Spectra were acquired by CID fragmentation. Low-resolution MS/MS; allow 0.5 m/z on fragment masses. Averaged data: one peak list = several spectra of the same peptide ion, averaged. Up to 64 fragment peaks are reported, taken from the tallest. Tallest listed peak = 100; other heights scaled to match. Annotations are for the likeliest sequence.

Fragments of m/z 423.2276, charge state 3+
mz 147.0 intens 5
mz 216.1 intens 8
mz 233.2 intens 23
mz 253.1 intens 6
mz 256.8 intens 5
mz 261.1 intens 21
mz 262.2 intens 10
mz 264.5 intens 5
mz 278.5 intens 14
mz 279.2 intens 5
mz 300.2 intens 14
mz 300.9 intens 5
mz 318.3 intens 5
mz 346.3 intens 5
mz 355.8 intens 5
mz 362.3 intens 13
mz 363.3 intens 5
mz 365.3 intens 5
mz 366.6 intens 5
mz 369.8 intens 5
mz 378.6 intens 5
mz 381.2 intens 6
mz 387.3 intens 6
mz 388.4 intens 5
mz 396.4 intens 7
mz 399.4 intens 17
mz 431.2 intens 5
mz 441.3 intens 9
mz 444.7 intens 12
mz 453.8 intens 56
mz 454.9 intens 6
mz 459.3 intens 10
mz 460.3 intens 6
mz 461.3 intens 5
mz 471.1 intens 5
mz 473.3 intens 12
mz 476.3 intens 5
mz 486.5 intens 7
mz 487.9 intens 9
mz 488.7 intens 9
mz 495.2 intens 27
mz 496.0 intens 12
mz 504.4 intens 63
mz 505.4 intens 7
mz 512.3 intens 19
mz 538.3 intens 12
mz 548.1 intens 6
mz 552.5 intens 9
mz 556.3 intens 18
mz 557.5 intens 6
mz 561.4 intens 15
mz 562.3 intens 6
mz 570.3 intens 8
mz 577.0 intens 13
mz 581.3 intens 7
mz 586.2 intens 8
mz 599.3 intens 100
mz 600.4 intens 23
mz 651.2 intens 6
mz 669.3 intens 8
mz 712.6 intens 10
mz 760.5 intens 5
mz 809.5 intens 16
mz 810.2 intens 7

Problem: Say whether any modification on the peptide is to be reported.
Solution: Negative.

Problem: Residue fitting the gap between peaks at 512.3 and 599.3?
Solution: Observed 87.0, residue mass 87.0, matched to serine (S).

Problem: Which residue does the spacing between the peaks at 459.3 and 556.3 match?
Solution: That is a gap of 97.0, so it matches proline (P) (residue mass 97.1).

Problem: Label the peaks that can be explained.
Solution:
y2 +DK: 262.2
y4 +LH: 512.3
y5 +S: 599.3
y5^2: 300.2
y7 +PL: 809.5
y8^2 +P: 453.8
y9^2 +T: 504.4
y10^2 +Y: 586.2
b2 +PY: 261.1
b3 +T: 362.3
b4 +P: 459.3
b5 +P: 556.3
b6 +L: 669.3
b10^2: 561.4
y3-H2O: 381.2
y10-H2O^2: 577.0
b4-H2O: 441.3
b5-H2O: 538.3
b10-H2O^2: 552.5
a2: 233.2
y5 M+1: 600.4

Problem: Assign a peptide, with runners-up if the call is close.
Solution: PYTPPLSLHDK
P(correct): 0.99

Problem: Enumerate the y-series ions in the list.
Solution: y2, y4, y5, y7, y8, y9 and y10.

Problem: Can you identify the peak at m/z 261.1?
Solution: That's b2 at m/z 261.1, in other words the first 2 residues (PY), charge 1+.

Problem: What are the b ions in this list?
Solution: b2, b3, b4, b5, b6 and b10.